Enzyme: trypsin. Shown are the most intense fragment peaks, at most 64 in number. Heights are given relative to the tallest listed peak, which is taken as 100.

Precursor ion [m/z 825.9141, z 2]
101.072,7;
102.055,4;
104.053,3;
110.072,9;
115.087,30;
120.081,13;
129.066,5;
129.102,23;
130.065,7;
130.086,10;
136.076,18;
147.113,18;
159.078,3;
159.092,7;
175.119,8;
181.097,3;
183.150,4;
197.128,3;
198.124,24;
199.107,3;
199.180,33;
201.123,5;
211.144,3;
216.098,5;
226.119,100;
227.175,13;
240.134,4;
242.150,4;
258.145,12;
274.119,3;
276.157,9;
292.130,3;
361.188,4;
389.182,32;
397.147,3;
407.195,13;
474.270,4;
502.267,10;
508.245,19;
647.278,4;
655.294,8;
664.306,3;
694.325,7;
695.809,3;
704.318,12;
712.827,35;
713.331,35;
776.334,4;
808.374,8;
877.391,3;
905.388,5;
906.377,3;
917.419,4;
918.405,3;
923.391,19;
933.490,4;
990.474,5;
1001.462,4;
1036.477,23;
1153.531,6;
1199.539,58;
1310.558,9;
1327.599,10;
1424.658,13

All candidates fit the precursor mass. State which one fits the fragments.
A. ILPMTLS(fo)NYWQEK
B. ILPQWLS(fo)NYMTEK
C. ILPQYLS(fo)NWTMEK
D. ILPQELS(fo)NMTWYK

C, ILPQYLS(fo)NWTMEK. b and y ions matched: 7 for A, 9 for B, 14 for C and 7 for D.

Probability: 90%
Fragment annotation:
  101.072 Imm-Q
  102.055 Imm-E
  104.053 Imm-M
  129.102 y(1)-H2O
  130.086 y(1)-NH3
  136.076 Imm-Y
  147.113 y(1)
  159.092 Imm-W
  183.150 int. LP-CO
  198.124 int. PQ-CO
  199.180 a(2)
  211.144 int. LP
  226.119 int. PQ
  227.175 b(2)
  258.145 y(2)-H2O
  276.157 y(2)
  292.130 int. QY
  389.182 y(3)-H2O
  407.195 y(3)
  502.267 int. LPQY
  508.245 y(4)
  655.294 y(10)-H2O++
  664.306 y(10)++
  694.325 y(5)
  704.318 y(11)-NH3++
  712.827 y(11)++
  713.331 y(11)++ iso1
  808.374 y(6)
  905.388 y(7)-H2O
  906.377 y(7)-NH3
  923.391 y(7)
  1036.477 y(8)
  1199.539 y(9)
  1310.558 y(10)-NH3
  1327.599 y(10)
  1424.658 y(11)